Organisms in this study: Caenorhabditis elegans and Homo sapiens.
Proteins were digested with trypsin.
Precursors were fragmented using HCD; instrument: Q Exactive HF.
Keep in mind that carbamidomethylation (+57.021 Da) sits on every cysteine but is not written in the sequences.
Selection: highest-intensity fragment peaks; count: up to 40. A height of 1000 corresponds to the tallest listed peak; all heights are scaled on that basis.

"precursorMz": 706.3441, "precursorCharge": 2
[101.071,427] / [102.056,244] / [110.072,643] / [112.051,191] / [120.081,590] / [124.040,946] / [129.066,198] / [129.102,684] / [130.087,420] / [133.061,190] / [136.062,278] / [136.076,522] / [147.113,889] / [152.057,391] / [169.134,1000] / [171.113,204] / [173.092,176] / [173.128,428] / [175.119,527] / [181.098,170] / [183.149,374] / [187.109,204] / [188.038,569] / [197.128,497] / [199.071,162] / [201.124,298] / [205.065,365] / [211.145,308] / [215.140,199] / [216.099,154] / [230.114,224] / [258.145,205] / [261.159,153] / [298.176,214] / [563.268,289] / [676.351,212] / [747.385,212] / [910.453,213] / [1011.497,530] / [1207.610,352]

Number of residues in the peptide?
Residue count: 13.

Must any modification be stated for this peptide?
Yes, oxidation on M2.

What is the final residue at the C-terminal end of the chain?
Lysine, K.

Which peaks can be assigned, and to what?
147.113,y1
563.268,y5
676.351,y6
747.385,y7
910.453,y8
1011.497,y9
1207.610,y11
205.065,b2
129.102,y1-H2O
130.087,y1-NH3
258.145,y2-H2O
298.176,int(PVT)
102.056,immonium E
136.076,immonium Y

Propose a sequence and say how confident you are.
1. GM[Oxidation]PVTYAIGTEEK: firm, 99%

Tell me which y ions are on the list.
y1, y5, y6, y7, y8, y9 and y11.

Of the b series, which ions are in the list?
b2.

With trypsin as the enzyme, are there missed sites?
None.